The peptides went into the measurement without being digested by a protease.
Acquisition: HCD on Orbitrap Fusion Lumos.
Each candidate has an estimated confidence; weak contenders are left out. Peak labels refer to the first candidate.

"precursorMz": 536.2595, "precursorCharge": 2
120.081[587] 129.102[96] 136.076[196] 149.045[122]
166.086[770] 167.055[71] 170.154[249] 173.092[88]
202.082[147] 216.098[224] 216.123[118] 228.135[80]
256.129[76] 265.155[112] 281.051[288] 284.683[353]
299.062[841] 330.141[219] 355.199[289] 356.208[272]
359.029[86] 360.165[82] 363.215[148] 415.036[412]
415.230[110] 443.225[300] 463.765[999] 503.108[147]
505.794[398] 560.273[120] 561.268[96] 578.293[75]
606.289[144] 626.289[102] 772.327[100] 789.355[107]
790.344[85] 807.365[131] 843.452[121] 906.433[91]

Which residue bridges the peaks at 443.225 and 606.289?
The gap is 163.064, which matches tyrosine (Y), residue mass 163.063.

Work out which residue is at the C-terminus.
Residue: phenylalanine (F).

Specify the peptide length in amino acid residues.
A total of 9 residues.

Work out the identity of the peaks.
y1 166.09, y2 265.16, b2 216.10, b3 330.14, b4 443.23, b5 606.29, b7 807.37, b8 906.43, b7-H2O 789.36, b7-NH3 790.34, a4 415.23, a5 578.29, immonium F 120.08, immonium Y 136.08

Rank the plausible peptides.
* SQNLYSNVF, firm

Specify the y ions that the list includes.
y1 and y2.

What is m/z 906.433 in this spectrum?
The peak at m/z 906.433 is assigned to b8, which represents the first 8 residues (SQNLYSNV), charge 1+.

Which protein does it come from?
C3a anaphylatoxin chemotactic receptor (C3AR1, Q16581), residues 251 to 259.